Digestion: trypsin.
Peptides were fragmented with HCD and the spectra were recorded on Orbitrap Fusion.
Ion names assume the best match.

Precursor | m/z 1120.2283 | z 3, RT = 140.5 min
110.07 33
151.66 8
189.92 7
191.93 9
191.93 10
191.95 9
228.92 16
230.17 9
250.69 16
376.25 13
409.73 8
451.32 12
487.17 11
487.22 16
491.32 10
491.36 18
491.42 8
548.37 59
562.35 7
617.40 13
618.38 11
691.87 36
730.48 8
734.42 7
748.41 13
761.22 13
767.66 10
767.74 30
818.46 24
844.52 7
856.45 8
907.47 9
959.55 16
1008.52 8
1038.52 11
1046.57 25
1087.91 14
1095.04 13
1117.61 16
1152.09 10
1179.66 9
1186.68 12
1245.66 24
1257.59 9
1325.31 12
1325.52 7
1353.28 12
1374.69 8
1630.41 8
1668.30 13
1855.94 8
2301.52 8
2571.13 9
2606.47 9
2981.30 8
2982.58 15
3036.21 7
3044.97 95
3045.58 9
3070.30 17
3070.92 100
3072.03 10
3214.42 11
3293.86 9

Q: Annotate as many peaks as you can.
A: [(110.07, "immonium H"), (376.25, "b_1"), (451.32, "y_1"), (548.37, "y_2"), (617.40, "y_3-H3PO4"), (618.38, "b_3"), (691.87, "b_10 2+"), (730.48, "y_4-H3PO4"), (748.41, "b_11 2+"), (818.46, "b_5"), (844.52, "y_5-H3PO4"), (856.45, "b_13 2+"), (959.55, "y_6-H3PO4"), (1008.52, "y_15-H3PO4 2+"), (1046.57, "b_7"), (1095.04, "b_17 2+"), (1117.61, "b_8"), (1186.68, "y_8-H3PO4"), (1245.66, "b_9")]

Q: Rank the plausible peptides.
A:
#1 (+304.21)-ALEAELDAQHLSETFDNIDNLS(+79.97)PK(+304.21) - 99%